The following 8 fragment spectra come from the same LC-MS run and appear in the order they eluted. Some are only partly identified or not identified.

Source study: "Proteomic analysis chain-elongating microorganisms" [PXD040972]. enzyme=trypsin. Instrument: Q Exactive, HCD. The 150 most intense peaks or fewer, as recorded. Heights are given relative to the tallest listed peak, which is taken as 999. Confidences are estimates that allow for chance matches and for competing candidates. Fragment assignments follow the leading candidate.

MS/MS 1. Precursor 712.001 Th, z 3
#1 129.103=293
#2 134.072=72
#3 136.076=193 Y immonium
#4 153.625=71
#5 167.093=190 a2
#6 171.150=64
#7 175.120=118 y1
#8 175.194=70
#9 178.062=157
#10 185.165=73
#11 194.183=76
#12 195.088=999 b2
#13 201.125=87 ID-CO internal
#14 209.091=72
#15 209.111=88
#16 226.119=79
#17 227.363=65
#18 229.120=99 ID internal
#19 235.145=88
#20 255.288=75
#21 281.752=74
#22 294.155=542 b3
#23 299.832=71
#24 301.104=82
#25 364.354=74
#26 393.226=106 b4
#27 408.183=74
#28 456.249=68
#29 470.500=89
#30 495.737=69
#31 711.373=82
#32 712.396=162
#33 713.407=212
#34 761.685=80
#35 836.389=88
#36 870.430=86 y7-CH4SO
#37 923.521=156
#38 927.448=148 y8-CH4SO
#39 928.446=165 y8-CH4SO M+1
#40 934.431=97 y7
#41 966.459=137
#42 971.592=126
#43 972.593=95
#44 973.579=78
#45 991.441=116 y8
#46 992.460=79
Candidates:
* GHVVYIDDDKGPM[Oxidation]C[Carbamidomethyl]QLNR at M+1 (0.90)

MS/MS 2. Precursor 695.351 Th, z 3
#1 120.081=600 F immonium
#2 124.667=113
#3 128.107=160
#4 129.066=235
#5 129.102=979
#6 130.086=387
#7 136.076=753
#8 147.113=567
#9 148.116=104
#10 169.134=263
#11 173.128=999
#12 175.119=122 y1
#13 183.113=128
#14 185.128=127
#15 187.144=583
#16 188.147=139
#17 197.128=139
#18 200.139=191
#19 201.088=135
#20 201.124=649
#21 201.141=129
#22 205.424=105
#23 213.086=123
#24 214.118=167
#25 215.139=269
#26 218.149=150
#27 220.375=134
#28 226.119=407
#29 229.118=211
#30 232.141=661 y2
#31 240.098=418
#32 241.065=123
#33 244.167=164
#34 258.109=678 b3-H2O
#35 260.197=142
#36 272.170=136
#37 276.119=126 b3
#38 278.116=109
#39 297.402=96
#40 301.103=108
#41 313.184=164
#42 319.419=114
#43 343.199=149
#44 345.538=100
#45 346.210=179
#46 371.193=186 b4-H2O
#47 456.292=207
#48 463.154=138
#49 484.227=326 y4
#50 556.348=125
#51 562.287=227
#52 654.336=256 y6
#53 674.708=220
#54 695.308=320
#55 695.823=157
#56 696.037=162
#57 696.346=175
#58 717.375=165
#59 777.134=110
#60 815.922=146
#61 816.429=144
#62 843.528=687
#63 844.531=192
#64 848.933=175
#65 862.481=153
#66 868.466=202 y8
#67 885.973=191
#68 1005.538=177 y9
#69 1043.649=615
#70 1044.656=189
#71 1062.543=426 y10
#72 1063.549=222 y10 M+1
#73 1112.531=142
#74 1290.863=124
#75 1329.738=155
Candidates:
* SSTIFPQM[Oxidation]IGHTIAVHDGR at M+1 (0.90)

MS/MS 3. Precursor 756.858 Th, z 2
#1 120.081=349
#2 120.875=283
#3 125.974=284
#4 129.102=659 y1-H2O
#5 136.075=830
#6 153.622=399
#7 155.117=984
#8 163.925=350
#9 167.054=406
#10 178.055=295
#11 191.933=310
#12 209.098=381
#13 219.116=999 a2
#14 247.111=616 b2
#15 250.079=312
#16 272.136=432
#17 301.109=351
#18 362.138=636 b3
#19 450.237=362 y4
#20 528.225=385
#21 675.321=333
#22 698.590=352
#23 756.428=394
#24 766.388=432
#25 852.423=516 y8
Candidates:
* M[Oxidation]VDLNASSVETAMK at M+1 (0.80)

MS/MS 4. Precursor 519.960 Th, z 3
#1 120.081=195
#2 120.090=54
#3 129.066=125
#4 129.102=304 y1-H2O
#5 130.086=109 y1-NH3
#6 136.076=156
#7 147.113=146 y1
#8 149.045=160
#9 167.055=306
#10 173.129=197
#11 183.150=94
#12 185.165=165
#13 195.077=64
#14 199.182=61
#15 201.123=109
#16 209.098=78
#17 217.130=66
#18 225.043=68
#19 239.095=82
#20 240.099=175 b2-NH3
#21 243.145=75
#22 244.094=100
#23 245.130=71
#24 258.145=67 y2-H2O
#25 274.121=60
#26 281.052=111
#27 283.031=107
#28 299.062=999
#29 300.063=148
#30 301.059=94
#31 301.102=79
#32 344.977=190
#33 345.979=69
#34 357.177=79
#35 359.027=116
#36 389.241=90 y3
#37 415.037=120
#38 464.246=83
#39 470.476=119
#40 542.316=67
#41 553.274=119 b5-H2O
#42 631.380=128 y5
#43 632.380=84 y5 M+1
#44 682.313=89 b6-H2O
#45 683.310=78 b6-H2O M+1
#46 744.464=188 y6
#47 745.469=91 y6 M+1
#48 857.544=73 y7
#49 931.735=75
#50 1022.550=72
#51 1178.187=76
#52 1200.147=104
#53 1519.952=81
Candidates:
* QQSLNELLNKLEK at M+1 (0.90)

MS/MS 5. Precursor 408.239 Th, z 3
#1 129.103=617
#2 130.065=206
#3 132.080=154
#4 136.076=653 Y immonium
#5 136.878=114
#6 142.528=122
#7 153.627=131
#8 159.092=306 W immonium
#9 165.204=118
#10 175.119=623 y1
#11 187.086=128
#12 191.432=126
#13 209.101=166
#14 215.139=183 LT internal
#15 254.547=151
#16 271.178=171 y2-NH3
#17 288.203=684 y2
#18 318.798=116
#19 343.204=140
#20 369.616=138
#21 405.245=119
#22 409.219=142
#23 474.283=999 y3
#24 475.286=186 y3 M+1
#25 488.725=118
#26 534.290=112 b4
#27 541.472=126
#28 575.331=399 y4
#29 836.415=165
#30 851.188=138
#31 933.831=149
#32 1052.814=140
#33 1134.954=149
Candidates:
* YKIELTWLR at M+1 (0.98)

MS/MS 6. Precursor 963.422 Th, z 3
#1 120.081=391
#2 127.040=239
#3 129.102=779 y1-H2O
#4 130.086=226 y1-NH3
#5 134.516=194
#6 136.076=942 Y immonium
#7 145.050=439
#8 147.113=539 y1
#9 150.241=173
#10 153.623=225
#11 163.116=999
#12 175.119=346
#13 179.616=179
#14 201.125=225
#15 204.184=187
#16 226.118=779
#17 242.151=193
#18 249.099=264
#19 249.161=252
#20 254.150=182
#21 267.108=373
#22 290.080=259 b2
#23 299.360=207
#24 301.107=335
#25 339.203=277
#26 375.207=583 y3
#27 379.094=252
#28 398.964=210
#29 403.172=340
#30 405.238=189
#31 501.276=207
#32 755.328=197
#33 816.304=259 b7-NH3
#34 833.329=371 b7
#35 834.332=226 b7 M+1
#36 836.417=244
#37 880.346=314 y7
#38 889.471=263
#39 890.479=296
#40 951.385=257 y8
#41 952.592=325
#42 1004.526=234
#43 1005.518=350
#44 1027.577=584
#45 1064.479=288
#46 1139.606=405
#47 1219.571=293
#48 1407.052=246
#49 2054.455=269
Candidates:
* C[Carbamidomethyl]EVC[Carbamidomethyl]GNIVEVLYN[Deamidated]GGGTLAC[Carbamidomethyl]C[Carbamidomethyl]GQPMK at M+1 (0.85)

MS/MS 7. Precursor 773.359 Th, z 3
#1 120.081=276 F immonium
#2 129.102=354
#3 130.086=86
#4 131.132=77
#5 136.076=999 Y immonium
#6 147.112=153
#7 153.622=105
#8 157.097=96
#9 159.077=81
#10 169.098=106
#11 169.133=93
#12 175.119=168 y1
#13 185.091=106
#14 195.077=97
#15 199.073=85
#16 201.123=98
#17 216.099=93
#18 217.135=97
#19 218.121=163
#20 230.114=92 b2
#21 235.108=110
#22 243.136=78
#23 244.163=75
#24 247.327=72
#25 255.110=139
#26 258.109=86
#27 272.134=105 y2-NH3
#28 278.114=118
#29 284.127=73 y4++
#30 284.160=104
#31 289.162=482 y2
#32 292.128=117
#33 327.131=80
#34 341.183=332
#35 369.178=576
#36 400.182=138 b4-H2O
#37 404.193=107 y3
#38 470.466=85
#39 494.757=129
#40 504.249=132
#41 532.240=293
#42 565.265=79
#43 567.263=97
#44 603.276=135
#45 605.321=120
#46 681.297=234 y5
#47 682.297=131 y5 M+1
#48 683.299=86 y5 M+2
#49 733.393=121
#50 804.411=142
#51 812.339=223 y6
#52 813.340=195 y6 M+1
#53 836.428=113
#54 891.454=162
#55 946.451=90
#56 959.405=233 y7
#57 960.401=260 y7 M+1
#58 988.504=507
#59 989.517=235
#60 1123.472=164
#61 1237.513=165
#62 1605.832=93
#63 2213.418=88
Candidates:
* TQSTIGTNLYNYFMNYDNR at M+3 (0.65)
* TQSTIGTNLYN[Deamidated]YFMNYDNR at M+2 (0.20)
The 1 Da shift has two readings: isotope or deamidation.

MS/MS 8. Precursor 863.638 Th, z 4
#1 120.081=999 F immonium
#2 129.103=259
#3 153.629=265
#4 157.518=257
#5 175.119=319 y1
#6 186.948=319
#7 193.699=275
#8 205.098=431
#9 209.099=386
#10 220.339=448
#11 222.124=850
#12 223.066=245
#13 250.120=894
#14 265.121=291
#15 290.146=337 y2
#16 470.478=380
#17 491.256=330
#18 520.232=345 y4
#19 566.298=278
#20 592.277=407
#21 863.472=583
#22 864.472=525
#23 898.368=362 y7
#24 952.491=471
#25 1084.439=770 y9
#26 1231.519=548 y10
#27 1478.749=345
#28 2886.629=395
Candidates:
* AAINQGLQC[Carbamidomethyl]DIDTGVAYEAEVFGEC[Carbamidomethyl]FATEDR at M+2 (0.55)